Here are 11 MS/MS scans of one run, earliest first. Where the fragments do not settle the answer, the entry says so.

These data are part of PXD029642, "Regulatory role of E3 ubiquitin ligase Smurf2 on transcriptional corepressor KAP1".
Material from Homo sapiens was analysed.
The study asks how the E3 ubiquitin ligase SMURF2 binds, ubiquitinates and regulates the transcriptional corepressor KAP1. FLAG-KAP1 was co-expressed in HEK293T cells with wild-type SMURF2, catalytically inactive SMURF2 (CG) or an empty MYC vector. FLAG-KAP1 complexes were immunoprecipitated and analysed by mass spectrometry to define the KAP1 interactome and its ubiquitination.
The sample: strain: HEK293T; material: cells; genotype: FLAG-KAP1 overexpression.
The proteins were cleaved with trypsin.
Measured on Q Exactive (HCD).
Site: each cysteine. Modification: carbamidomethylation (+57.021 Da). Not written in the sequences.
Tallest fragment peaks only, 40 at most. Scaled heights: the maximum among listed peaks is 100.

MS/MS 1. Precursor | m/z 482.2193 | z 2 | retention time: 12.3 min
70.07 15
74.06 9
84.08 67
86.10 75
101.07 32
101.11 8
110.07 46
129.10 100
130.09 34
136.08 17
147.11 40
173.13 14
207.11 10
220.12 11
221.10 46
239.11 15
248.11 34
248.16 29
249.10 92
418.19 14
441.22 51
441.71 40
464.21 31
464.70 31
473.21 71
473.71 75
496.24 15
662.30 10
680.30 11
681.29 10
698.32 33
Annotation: no assignments
Potential peptides: no peptide assigned

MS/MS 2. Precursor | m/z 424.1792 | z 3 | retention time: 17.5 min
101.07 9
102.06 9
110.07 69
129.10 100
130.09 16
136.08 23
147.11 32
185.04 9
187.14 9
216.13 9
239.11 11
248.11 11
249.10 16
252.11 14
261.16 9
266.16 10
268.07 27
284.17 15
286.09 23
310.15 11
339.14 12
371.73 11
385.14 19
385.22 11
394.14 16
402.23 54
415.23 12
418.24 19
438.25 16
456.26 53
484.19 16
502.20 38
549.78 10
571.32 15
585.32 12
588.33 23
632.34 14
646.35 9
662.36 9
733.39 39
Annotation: no assignments
Potential peptides: unassigned

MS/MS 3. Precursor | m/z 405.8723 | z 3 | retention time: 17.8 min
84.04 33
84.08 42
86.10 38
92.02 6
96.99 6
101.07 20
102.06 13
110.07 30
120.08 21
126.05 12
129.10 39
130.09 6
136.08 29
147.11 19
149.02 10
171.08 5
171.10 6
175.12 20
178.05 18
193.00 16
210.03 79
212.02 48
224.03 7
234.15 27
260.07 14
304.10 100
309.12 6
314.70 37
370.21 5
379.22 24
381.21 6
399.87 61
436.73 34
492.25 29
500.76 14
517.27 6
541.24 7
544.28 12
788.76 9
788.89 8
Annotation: no assignments
Potential peptides: none found

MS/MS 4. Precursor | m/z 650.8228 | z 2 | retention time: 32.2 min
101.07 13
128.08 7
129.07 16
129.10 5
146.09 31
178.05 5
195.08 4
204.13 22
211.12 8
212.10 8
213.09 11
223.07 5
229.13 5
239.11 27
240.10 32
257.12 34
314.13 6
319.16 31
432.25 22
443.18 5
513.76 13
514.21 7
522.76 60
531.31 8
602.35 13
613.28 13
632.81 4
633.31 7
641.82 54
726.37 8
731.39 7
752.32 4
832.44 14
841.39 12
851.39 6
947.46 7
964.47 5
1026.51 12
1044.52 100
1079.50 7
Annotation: no assignments
Potential peptides: unassigned

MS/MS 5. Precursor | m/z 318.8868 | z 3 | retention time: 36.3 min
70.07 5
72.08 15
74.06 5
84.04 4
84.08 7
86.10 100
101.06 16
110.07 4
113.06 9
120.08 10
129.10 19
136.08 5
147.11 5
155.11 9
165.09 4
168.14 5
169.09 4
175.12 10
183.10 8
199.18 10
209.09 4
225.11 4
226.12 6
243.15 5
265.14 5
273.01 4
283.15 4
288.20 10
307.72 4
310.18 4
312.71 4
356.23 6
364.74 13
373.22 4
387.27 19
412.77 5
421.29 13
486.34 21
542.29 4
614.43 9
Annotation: imm. V (72.08), imm. K-NH3 (84.08), imm. L/I (86.10), y_1 (175.12), a_2 (199.18), internal-NK (243.15), y_2 (288.20), y_5++ (307.72), y_6-NH3++ (356.23), y_6++ (364.74), y_3 (387.27), y_7-NH3++ (412.77), y_7++ (421.29), y_4 (486.34), y_5 (614.43)
Potential peptides: {"LLNKVVLR": 0.99}

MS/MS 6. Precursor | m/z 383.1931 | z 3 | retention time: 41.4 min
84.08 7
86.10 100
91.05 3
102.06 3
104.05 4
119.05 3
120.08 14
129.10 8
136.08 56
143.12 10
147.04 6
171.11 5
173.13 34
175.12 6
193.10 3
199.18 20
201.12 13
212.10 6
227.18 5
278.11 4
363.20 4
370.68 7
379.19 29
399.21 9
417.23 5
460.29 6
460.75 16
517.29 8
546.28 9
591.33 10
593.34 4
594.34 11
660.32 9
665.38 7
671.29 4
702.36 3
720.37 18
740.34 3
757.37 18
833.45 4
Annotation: imm. L/I (86.10), imm. F (120.08), imm. Y (136.08), internal-GI-CO (143.12), internal-GI (171.11), y_1 (175.12), a_2 (193.10), internal-PN (212.10), b_3 (278.11), y_6-NH3++ (370.68), y_6++ (379.19), y_3 (399.21), y_4 (546.28), y_5 (660.32), y_6-NH3 (740.34), y_6 (757.37)
Potential peptides: {"YGGIPNFSHR": 0.99}

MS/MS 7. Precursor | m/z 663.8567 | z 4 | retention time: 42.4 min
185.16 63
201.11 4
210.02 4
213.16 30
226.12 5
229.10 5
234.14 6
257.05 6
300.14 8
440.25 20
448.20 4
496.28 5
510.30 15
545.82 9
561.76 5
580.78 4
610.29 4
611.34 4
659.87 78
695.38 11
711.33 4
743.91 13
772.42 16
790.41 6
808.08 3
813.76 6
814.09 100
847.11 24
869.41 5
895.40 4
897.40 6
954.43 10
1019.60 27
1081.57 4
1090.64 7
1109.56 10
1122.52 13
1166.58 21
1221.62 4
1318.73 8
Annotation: no assignments
Potential peptides: no peptide assigned

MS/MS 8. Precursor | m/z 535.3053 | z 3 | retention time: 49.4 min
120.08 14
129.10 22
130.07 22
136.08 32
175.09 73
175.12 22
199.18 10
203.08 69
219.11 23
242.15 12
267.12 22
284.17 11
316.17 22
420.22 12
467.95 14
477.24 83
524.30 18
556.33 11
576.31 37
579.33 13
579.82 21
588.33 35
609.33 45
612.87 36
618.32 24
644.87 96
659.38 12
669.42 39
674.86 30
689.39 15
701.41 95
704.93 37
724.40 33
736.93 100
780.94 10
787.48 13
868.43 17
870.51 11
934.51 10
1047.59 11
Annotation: a_2 (175.09), y_1 (175.12), b_2 (203.08), internal-LQ (242.15), b_3 (316.17), y_11+++ (467.95), y_8++ (524.30), y_9-CH4SO++ (556.33), y_9-H2O++ (579.33), y_9-NH3++ (579.82), y_9++ (588.33), y_10-CH4SO++ (612.87), y_10++ (644.87), y_5 (659.38), y_11-CH4SO++ (669.42), y_11++ (701.41), y_12-CH4SO++ (704.93), y_12++ (736.93), y_6 (787.48), y_7-CH4SO (870.51), y_7 (934.51), y_8 (1047.59)
Potential peptides: {"MAILQIM(ox)KELNKR": 0.99}
Another precursor seems to contribute: DAKLDKAQIHDLVLVGGSTR, charge 4, m/z 534.80; its peaks: y_4 (420.22), y_5 (477.24), y_6 (576.31), y_7 (689.39)

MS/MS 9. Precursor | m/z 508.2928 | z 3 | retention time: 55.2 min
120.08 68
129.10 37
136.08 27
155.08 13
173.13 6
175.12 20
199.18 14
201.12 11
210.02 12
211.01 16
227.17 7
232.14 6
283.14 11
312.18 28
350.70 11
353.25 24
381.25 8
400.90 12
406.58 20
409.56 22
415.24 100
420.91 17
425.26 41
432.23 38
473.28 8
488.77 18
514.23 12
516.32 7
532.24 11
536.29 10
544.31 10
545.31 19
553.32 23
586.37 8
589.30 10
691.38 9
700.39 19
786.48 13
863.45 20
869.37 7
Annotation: no assignments
Potential peptides: no reliable match

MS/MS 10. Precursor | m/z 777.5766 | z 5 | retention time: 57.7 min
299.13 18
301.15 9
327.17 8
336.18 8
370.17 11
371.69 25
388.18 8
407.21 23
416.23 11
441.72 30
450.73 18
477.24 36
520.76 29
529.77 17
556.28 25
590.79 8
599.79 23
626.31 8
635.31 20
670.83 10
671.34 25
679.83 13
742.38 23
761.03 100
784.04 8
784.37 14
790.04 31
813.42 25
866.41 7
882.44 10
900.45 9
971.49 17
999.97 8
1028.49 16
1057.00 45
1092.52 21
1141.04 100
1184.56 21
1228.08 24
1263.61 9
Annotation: internal-SAAA (301.15), b_7-H2O++ (327.17), b_7++ (336.18), b_8++ (371.69), b_9++ (407.21), b_4 (416.23), b_10-H2O++ (441.72), b_10++ (450.73), b_11-H2O++ (477.24), b_12-H2O++ (520.76), b_12++ (529.77), b_13-H2O++ (556.28), b_14-H2O++ (599.79), b_15-H2O++ (635.31), b_16-H2O++ (670.83), b_7 (671.34), b_16++ (679.83), b_8 (742.38), y_21+++ (761.03), y_22+++ (790.04), b_9 (813.42), y_25+++ (866.41), b_10-H2O (882.44), b_10 (900.45), b_11 (971.49), y_17++ (999.97), y_18++ (1028.49), y_19++ (1057.00), y_20++ (1092.52), y_21++ (1141.04), y_22++ (1184.56), y_23++ (1228.08), y_24++ (1263.61)
Potential peptides: {"RSTAPSAAASASASAAASSPAGGGAEALELLEHCGVCRER": 0.90}

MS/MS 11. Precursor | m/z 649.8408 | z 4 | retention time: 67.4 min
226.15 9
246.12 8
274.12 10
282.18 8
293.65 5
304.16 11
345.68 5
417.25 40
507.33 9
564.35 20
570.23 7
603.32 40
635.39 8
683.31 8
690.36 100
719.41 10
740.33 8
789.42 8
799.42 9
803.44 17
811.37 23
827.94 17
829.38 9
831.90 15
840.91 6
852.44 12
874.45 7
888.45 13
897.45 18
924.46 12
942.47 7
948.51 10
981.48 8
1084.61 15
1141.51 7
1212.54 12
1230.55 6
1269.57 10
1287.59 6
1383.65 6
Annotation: internal-PK (226.15), internal-SW-CO (246.12), internal-SW (274.12), internal-PAL (282.18), y_4-NH3++ (293.65), y_2 (304.16), y_5++ (345.68), y_3 (417.25), internal-PKPAL (507.33), b_5-H2O (570.23), y_4 (603.32), b_6-H2O (683.31), y_5 (690.36), y_13++ (719.41), b_7-H2O (740.33), y_22+++ (789.42), y_14++ (799.42), y_6 (803.44), b_8-H2O (811.37), y_15++ (827.94), b_8 (829.38), b_17-H2O++ (831.90), b_17++ (840.91), b_18-H2O++ (888.45), b_18++ (897.45), b_9-H2O (924.46), b_9 (942.47), y_18++ (948.51), b_10-H2O (981.48), y_9 (1084.61), b_11-H2O (1141.51), b_12-H2O (1212.54), b_12 (1230.55), b_13-H2O (1269.57)
Potential peptides: {"ETYGHLGALGCAGPKPALISWLER": 0.99}